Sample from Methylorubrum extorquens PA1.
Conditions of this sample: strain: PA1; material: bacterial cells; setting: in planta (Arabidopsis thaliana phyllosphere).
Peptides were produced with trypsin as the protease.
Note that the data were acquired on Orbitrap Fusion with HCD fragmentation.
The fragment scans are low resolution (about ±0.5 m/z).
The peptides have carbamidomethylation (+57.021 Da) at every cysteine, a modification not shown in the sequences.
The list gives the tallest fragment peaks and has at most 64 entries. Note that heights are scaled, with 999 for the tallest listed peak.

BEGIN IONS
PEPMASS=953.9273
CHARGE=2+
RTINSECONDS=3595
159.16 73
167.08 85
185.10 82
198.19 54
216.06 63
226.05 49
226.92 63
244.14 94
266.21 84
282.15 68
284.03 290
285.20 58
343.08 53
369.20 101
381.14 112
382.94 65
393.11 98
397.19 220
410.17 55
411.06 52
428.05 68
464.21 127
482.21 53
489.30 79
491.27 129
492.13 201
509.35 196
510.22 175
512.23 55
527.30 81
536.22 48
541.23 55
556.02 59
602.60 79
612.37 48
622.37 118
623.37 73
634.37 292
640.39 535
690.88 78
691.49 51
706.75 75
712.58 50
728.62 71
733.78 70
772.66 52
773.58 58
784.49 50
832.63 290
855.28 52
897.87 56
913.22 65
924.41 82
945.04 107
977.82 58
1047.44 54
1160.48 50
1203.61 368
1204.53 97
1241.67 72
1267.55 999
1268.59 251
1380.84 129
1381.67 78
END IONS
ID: QDPSVIPVM(+15.99)CCDTVNR
Est. probability: 0.90
Alternative assignments: none in contention
Elemental formula: C76H127N23O28S3; Calculated monoisotopic mass: 1905.8383 Da; Backbone bonds with an ion: 6 of 15; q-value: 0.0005; Neutral mass: 1905.840 Da; Residues whose order the peaks leave open: Q1-D2, P3-V5, P7-V8, C10-D12, T13-R16
Peak labels:
a2: 216.06
b2-H2O: 226.05
b2: 244.14
b4-H2O: 410.17
y4: 489.30
b5-H2O: 509.35
b5: 527.30
y8(2+): 536.22
a6: 612.37
b6-H2O: 622.37
y10(2+): 634.37
b6: 640.39
y11(2+): 690.88
y14(2+): 832.63
y7: 924.41
precursor-H2O(2+): 945.04
y10: 1267.55
y10 13C: 1268.59
y11: 1380.84
y11 13C: 1381.67